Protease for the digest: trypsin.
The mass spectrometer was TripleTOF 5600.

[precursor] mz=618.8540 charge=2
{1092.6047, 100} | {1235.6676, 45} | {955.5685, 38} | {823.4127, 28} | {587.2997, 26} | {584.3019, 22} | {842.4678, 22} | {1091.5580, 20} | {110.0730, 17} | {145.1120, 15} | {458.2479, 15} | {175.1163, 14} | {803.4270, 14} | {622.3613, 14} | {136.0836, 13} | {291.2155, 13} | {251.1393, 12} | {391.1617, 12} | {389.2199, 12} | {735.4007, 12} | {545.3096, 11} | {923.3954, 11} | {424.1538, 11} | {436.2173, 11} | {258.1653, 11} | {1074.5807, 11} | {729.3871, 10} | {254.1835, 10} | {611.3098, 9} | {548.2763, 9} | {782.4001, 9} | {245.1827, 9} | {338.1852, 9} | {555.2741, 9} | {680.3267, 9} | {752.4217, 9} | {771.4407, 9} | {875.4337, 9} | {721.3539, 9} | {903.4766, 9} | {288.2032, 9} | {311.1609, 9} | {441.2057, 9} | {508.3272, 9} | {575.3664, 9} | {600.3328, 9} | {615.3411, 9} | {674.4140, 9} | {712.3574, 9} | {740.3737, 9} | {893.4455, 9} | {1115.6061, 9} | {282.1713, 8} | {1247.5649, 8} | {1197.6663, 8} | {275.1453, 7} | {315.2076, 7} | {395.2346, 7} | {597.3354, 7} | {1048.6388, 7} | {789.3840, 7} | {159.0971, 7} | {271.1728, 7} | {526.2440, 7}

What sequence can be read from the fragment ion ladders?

The precursor has m/z 618.8540 and charge 2+, which gives a neutral mass of 1235.693 Da.

Reading the y ions from the C-terminus, with water plus a proton (19.018) as the start:
y1 175.1163: +156.0985 = R
y2 288.2032: +113.0869 = L/I
y(n) 615.3411: +327.1379 = an unread stretch
y(n) 729.3871: +114.0460 = N
y(n) 842.4678: +113.0807 = L/I
y(n) 955.5685: +113.1007 = L/I
Remainder from the last y ion to MH+: 281.13 = H with the terminal +144.10

The b-ion series, read from the N-terminus, with a start of 1.007 (one proton):
b1 282.1713: +281.1640 = H with the terminal +144.10
b3 508.3272: +226.1559 = possibly L/I + L/I

The steps fix [iTRAQ4plex]-HLLN{327.1379}LR, where a mass stands for residues that they leave open. Each L may be isoleucine.

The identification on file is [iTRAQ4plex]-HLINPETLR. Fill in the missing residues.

The gap of 327.1379 is PET, calculated 327.143.
Peptide mass: 1235.711 Da (calculated).

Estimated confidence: high
Marked peaks: 175.1163 -> y1 | 288.2032 -> y2 | 615.3411 -> y5 | 729.3871 -> y6 | 842.4678 -> y7 | 955.5685 -> y8 | 282.1713 -> b1 | 508.3272 -> b3 | 271.1728 -> y2-NH3 | 251.1393 -> y4-NH3(2+) | 597.3354 -> y5-H2O | 712.3574 -> y6-NH3 | 110.0730 -> immonium H